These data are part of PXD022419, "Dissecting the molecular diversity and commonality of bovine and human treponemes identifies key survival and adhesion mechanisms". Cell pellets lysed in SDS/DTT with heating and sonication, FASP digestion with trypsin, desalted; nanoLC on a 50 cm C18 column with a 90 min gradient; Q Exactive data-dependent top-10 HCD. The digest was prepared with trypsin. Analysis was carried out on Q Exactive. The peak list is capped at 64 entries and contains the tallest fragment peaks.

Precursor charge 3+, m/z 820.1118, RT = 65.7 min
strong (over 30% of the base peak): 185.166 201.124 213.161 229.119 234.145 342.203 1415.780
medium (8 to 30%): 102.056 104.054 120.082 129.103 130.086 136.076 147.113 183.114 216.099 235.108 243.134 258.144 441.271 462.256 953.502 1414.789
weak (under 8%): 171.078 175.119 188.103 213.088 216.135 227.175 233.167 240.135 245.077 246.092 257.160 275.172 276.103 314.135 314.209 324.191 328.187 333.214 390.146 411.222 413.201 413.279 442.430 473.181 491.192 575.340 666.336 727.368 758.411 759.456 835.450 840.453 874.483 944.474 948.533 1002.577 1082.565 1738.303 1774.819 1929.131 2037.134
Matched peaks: 147.11 (y1); 234.15 (y2); 333.21 (y3); 462.26 (y4); 575.34 (y5); 759.46 (y7); 874.48 (y8); 1002.58 (y9); 1414.79 (y13); 758.41 (y14^2); 213.16 (b2); 342.20 (b3); 441.27 (b4); 129.10 (y1-H2O); 130.09 (y1-NH3); 216.14 (y2-H2O); 944.47 (y18-NH3^2); 324.19 (b3-H2O); 185.17 (a2); 314.21 (a3); 413.28 (a4); 183.11 (int IS-H2O); 188.10 (int NT-CO); 201.12 (int IS); 213.09 (int PD); 216.10 (int NT); 227.18 (int II); 229.12 (int VE); 240.14 (int ISG-H2O); 243.13 (int IE); 246.09 (int MN); 258.14 (int ISG); 276.10 (int SGM); 314.14 (int TPD); 328.19 (int VEV); 390.15 (int SGMN); 413.20 (int PDTV); 102.06 (imm. E); 104.05 (imm. M)
Interpretation: LVEVISGMNTPDTVKDAIIEVSK
Match probability: 99%
Other contenders: n/a
Modifications: none | Monoisotopic mass: 2457.3036 Da | Error: +4.0 ppm | Share of listed intensity explained: 81% | Cleavages seen: 13 of 22 | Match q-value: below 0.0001 | Protein: 3-hydroxybutyryl-CoA dehydrogenase (hbd, A0A0B7GU11) | Residues: 145-167 | Precursor neutral mass: 2457.314 Da